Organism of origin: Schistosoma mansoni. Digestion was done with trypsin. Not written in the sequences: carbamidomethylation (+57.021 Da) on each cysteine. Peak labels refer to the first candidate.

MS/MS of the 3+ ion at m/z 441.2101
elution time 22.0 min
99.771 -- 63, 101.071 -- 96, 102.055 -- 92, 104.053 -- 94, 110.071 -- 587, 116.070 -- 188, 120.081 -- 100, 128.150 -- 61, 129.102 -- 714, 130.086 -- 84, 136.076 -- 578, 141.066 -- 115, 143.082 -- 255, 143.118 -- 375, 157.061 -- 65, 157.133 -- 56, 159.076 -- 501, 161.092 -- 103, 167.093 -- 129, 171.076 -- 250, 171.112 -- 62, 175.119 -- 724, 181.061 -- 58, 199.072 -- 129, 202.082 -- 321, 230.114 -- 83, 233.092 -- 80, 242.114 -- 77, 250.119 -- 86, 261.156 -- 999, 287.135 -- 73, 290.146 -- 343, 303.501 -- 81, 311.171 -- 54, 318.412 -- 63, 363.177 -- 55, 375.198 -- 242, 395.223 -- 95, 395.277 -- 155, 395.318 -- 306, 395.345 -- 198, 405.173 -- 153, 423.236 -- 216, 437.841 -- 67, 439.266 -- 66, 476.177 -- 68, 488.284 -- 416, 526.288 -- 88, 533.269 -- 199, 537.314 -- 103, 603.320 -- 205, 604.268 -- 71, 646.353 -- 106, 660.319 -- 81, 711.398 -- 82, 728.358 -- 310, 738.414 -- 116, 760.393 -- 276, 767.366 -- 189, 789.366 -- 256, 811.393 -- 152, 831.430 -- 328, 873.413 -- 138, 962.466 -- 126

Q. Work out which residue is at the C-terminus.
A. That is arginine (R).

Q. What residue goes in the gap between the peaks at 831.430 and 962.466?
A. Gap 131.036: methionine (M), residue mass 131.040.

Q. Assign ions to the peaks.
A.
175.119  y1 +R
290.146  y2 +D
405.173  y3 +D
533.269  y4 +K
646.353  y5 +I
760.393  y6 +N
831.430  y7 +A
962.466  y8 +M
159.076  b2 +SA
789.366  b8
141.066  b2-H2O
104.053  immonium M

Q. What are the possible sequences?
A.
#1 SASNMANIKDDR 99%

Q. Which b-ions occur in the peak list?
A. b2 and b8.

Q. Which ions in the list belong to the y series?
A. y1, y2, y3, y4, y5, y6, y7 and y8.

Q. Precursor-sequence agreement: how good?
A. Compared with the calculated m/z (441.2103), the error amounts to -0.6 ppm.

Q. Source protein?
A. Ras-associating domain-containing protein (A0A3Q0KQU8), residues 239 to 250.